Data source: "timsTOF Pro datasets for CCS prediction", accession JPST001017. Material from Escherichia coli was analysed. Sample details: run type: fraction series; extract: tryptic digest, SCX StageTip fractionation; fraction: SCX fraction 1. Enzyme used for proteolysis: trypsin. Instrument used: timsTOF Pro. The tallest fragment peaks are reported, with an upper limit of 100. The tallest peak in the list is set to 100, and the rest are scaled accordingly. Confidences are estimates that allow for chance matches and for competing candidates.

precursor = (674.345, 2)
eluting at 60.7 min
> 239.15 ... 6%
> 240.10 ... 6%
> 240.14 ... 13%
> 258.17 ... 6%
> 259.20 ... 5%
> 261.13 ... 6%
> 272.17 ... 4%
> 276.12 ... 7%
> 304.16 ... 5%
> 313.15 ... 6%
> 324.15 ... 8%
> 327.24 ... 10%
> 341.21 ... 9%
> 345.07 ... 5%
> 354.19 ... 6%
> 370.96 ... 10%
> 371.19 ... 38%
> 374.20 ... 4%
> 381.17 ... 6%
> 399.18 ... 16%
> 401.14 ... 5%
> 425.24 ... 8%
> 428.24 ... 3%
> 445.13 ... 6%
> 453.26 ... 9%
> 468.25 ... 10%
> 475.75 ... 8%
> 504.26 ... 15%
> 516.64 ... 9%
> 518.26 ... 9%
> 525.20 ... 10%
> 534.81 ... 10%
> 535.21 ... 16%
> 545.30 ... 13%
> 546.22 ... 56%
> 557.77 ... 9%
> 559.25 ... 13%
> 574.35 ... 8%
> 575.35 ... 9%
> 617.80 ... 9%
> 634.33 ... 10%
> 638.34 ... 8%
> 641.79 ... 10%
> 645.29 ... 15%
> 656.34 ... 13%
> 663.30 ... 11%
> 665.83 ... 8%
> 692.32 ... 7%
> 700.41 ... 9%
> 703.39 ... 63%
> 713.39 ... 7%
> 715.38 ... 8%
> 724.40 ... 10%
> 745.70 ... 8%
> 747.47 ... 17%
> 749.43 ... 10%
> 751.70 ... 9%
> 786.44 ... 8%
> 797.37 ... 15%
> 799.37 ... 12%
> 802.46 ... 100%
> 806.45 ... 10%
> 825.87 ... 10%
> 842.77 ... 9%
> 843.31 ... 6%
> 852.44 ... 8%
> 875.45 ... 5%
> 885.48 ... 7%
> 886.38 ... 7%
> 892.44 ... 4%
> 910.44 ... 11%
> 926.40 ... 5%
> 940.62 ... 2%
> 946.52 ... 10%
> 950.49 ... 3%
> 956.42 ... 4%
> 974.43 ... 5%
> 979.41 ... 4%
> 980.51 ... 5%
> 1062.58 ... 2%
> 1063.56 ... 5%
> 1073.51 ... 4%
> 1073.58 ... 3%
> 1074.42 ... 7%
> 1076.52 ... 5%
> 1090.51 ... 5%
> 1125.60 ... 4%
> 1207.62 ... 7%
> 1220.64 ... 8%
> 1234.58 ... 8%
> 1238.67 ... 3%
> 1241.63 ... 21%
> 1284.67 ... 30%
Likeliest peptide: [-17.0265]-QSSLM[+15.9949]VESLVQK - secure, 99%
Mods: cyclisation to pyroglutamate on the N-terminus and oxidation on M5; Chemical formula: C57H98N14O21S; Calculated monoisotopic mass: 1346.6752 Da; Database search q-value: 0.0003; Protein: 5'-methylthioadenosine/S-adenosylhomocysteine nucleosidase (mtnN, P0AF14); Residues: 217-228; Organism: Escherichia coli
Fragment annotation:
int LVQ	341.21
a(4)	371.19
b(4)-H2O	381.17
b(4)	399.18
b(5)	546.22
y(5)	574.35
b(6)	645.29
prec-NH3++	665.83
y(6)	703.39
y(7)	802.46
b(9)	974.43
y(9)	1062.58
b(10)	1073.51